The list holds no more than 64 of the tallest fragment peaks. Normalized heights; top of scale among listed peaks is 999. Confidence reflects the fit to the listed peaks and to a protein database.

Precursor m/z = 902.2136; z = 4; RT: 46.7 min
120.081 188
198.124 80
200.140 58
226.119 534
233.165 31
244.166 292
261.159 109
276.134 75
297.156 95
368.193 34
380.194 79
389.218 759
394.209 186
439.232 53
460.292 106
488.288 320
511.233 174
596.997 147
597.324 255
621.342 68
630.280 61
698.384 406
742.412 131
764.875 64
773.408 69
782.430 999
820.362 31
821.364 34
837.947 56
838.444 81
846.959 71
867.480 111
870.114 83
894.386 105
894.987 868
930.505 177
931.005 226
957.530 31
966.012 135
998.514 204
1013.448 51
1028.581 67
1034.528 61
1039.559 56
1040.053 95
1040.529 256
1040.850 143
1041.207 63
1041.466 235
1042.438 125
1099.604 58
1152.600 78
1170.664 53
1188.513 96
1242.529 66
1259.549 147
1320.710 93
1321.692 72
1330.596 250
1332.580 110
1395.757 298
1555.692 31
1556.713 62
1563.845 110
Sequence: IFQVPPGQMPN[Deamidated]GNFFAAPQPAPGAAAASKPNSTVPK
Match probability: 80%
Also possible: IFQVPPGQMPNGN[Deamidated]FFAAPQPAPGAAAASKPNSTVPK, probability 15%; IFQVPPGQMPNGNFFAAPQPAPGAAAASKPNSTVPK as its M+1 isotope, probability 5%
Taxon: Homo sapiens
Matched peaks (first sequence):
120.081 188 Imm-F
198.124 80 int. PQ-CO
200.140 58 none
226.119 534 int. PQ
233.165 31 a2
244.166 292 y2
261.159 109 b2
276.134 75 int. FQ
297.156 95 int. APQ
368.193 34 int. AAPQ
380.194 79 int. PPGQ
389.218 759 b3
394.209 186 int. APQP
439.232 53 int. PGAAAA
460.292 106 a4
488.288 320 b4
511.233 174 int. PPGQM
596.997 147 y19³⁺
597.324 255 none
621.342 68 y13²⁺
630.280 61 none
698.384 406 y15²⁺
742.412 131 y7
764.875 64 none
773.408 69 none
782.430 999 y17²⁺
820.362 31 none
821.364 34 none
837.947 56 y18-NH3²⁺
838.444 81 y18-NH3²⁺ iso1
846.959 71 none
867.480 111 b8
870.114 83 y27³⁺
894.386 105 none
894.987 868 y19²⁺
930.505 177 y20²⁺
931.005 226 y20²⁺ iso1
957.530 31 y9
966.012 135 y21²⁺
998.514 204 b9
1013.448 51 none
1028.581 67 y10
1034.528 61 none
1039.559 56 y22²⁺
1040.053 95 y22²⁺ iso1
1040.529 256 none
1040.850 143 none
1041.207 63 none
1041.466 235 none
1042.438 125 none
1099.604 58 y11
1152.600 78 none
1170.664 53 y12
1188.513 96 none
1242.529 66 none
1259.549 147 none
1320.710 93 none
1321.692 72 none
1330.596 250 none
1332.580 110 none
1395.757 298 y15
1555.692 31 none
1556.713 62 none
1563.845 110 y17

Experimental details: Material from Homo sapiens was analysed. Proteins were proteolysed with trypsin. Fragmentation | HCD.